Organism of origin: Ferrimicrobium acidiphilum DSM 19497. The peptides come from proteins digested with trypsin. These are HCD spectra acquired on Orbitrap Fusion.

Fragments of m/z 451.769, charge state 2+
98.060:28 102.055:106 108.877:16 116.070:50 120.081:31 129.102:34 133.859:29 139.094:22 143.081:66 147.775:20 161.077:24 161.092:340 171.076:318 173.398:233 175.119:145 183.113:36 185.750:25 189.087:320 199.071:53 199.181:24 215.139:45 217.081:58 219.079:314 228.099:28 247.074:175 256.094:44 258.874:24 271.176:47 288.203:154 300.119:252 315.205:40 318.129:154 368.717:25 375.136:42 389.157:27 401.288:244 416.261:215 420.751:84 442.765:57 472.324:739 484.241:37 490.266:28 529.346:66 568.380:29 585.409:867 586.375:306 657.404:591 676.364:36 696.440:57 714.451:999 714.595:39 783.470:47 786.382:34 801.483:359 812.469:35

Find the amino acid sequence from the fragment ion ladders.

The neutral mass calculated from the precursor m/z 451.769 and charge 2+ is 901.523 Da.

The y series goes from the C-terminus, and its starting value is water plus a proton (19.018):
y1 175.119: +156.101 = R
y2 288.203: +113.084 = L/I
y3 401.288: +113.085 = L/I
y4 472.324: +71.036 = A
y5 585.409: +113.085 = L/I
y6 714.451: +129.042 = E
y7 801.483: +87.032 = S
Last y ion to MH+: 101.05 = T

b series (read from the N-terminus; start 1.007, a proton):
b2 189.087: +188.080 = a gap that may be G + M, or S + T (this step gives no order)
b3 318.129: +129.042 = E

The peptide assignment is TSELAILR, for which the calculated mass is 901.523 Da. Caveat: nothing in these steps tells L from I.

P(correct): 99%
What each peak is: E immonium at 102.06; a2 at 161.09; b2-H2O at 171.08; y1 at 175.12; b2 at 189.09; int SE-H2O at 199.07; int SE at 217.08; y2-NH3 at 271.18; y2 at 288.20; b3-H2O at 300.12; b3 at 318.13; y3 at 401.29; precursor-H2O(2+) at 442.77; y4 at 472.32; b5-H2O at 484.24; y5-NH3 at 568.38; y5 at 585.41; y6-H2O at 696.44; y6 at 714.45; y7-H2O at 783.47; y7 at 801.48